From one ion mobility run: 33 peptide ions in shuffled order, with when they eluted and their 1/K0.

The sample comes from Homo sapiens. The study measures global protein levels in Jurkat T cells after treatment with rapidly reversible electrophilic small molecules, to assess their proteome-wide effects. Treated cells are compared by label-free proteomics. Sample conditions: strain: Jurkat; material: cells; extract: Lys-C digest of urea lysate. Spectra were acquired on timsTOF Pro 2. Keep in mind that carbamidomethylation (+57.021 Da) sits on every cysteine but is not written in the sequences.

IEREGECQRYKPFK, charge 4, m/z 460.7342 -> 1/K0 0.735, RT 17.3 min
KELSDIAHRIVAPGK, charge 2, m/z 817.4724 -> 1/K0 1.070, RT 25.0 min
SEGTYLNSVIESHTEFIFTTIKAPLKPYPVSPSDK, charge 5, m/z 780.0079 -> 1/K0 1.030, RT 45.5 min
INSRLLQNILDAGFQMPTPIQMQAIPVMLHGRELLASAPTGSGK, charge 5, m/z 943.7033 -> 1/K0 1.105, RT 52.0 min
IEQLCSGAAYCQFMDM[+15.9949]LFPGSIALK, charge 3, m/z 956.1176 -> 1/K0 1.008, RT 51.6 min
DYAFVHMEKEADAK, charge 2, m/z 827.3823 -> 1/K0 1.100, RT 26.6 min
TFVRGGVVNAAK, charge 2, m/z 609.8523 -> 1/K0 0.928, RT 20.3 min
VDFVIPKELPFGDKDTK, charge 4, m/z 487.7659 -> 1/K0 0.788, RT 37.0 min
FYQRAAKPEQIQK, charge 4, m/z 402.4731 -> 1/K0 0.722, RT 16.8 min
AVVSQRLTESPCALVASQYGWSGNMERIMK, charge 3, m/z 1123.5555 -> 1/K0 1.243, RT 38.4 min
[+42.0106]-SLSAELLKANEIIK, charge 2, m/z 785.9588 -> 1/K0 1.097, RT 52.0 min
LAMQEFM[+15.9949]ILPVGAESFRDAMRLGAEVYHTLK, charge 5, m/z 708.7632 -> 1/K0 0.903, RT 52.3 min
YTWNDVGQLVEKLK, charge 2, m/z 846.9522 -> 1/K0 1.146, RT 42.0 min
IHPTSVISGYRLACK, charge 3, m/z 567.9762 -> 1/K0 0.888, RT 26.4 min
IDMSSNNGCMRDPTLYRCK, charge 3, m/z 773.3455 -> 1/K0 0.939, RT 24.6 min
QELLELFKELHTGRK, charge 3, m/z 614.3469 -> 1/K0 0.851, RT 35.7 min
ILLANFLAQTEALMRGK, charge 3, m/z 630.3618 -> 1/K0 0.886, RT 50.8 min
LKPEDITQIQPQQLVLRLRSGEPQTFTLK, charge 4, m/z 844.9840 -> 1/K0 1.008, RT 41.4 min
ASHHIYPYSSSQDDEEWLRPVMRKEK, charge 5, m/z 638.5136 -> 1/K0 0.873, RT 27.4 min
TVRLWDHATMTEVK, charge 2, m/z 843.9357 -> 1/K0 1.054, RT 27.4 min
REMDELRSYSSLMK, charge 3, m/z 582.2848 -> 1/K0 0.875, RT 29.0 min
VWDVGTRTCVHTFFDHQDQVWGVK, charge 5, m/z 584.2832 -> 1/K0 0.882, RT 35.8 min
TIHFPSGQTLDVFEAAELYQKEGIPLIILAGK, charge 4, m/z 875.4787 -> 1/K0 1.067, RT 51.6 min
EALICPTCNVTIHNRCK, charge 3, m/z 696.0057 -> 1/K0 0.902, RT 24.0 min
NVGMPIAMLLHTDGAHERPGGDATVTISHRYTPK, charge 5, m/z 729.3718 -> 1/K0 0.989, RT 33.0 min
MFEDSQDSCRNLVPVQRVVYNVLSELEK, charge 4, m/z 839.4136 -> 1/K0 0.863, RT 52.8 min
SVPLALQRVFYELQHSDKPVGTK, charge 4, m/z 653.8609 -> 1/K0 0.856, RT 41.0 min
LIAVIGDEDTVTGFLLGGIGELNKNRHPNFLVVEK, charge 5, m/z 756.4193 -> 1/K0 1.015, RT 49.1 min
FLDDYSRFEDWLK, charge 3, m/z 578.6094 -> 1/K0 0.809, RT 42.9 min
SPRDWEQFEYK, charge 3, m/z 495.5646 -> 1/K0 0.743, RT 28.8 min
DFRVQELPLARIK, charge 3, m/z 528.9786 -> 1/K0 0.813, RT 34.2 min
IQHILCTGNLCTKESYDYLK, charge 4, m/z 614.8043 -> 1/K0 0.902, RT 30.1 min
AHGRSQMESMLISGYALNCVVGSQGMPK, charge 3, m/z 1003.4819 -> 1/K0 0.944, RT 37.9 min